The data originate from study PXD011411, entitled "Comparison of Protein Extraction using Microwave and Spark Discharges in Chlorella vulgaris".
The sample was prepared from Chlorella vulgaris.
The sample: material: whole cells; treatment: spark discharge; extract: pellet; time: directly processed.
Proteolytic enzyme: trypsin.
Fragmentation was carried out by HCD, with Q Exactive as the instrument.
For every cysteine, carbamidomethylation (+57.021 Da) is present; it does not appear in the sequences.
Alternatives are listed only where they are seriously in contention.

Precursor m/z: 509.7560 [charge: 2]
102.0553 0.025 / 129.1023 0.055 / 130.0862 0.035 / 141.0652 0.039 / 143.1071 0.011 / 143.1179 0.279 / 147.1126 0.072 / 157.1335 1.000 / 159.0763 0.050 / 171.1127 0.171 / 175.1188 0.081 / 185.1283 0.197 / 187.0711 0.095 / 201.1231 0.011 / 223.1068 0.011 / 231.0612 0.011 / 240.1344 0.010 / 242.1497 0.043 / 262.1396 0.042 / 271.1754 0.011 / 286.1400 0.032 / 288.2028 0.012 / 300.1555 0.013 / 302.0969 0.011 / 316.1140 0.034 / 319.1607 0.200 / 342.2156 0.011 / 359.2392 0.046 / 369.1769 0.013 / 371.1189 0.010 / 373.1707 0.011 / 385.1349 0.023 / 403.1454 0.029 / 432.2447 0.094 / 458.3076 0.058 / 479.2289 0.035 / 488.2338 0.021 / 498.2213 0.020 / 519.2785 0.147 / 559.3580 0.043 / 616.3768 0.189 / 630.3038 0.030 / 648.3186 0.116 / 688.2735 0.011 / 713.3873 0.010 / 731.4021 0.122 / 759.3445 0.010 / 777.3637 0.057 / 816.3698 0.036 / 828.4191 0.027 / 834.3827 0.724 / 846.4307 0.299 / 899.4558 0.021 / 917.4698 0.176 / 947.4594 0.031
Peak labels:
ion	m/z
y1 +K	147.11
y2 +D	262.14
y3 +G	319.16
y4 +L	432.24
y5 +S	519.28
y6 +E	648.32
y7 +E	777.36
y8 +G	834.38
y9 +L	947.46
b2 +AL	185.13
b3 +G	242.15
y1-H2O	129.10
y1-NH3	130.09
y6-H2O	630.30
y7-H2O	759.34
y8-H2O	816.37
a2	157.13
LG-CO internal	143.12
GE-CO internal	159.08
LG internal	171.11
GE internal	187.07
SL internal	201.12
LGD internal	286.14
LGE internal	300.16
GEE internal	316.11
SLGD internal	373.17
GEES internal	403.15
E immonium	102.06
Possible peptides:
* ALGEESLGDK: 99%
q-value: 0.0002
Order taken from the database: none